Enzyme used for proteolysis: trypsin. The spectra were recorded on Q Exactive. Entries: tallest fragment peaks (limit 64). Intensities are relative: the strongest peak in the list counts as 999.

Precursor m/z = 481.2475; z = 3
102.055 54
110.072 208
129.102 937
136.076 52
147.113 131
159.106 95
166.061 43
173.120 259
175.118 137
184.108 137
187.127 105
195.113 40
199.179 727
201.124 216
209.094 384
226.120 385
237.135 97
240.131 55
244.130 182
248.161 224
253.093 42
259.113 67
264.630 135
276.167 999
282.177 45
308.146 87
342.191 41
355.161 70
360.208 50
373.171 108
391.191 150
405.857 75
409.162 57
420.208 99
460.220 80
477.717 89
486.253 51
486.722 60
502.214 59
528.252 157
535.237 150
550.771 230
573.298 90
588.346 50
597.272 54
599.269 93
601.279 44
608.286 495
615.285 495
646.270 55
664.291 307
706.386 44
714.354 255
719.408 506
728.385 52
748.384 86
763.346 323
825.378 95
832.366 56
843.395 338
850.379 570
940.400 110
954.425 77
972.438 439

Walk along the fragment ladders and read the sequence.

Precursor: m/z 481.2475; charge: 3+; neutral mass: 1440.721 Da.

y ions, from the C-terminus, starting at water plus a proton (19.018):
y1 175.118: +156.100 = R
y2 276.167: +101.049 = T
y3 391.191: +115.024 = D
y4 528.252: +137.061 = H
y5 615.285: +87.033 = S
y6 714.354: +99.069 = V
y7 843.395: +129.041 = E
y8 972.438: +129.043 = E
What remains between the final y ion and the whole peptide (MH+)? 469.29 = residues not identified by this step

So far the sequence reads [gap 469.29]EEVSHDTR, with masses in place of the unread parts.

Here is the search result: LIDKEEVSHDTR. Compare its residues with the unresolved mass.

- LIDK: calculated 469.290, observed 469.29
Total: 1440.721 Da calculated, 1440.721 Da from the precursor.

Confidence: 0.99
Peak assignments:
276.167,y2
199.179,a2
608.286,y10++
615.285,y5
972.438,y8
843.395,y7
714.354,y6
550.771,y9++
110.072,immonium H
244.130,int. DK
528.252,y4
391.191,y3
175.118,y1
264.630,y4++
373.171,int. DKE
825.378,y7-H2O
477.717,y8-H2O++
308.146,y5++
954.425,y8-H2O
405.857,y10+++
355.161,int. DKE-H2O
486.722,y8++
502.214,int. DKEE
597.272,y5-H2O
102.055,immonium E
728.385,b6
486.253,int. IDKE
253.093,int. HD
Apparently also in the isolation window: ISVEDGDTK (2+, m/z 482.24): y1 147.113, b2 201.124, y2 248.161, y4 420.208, y5 535.237, b6 601.279, y7 763.346, y8 850.379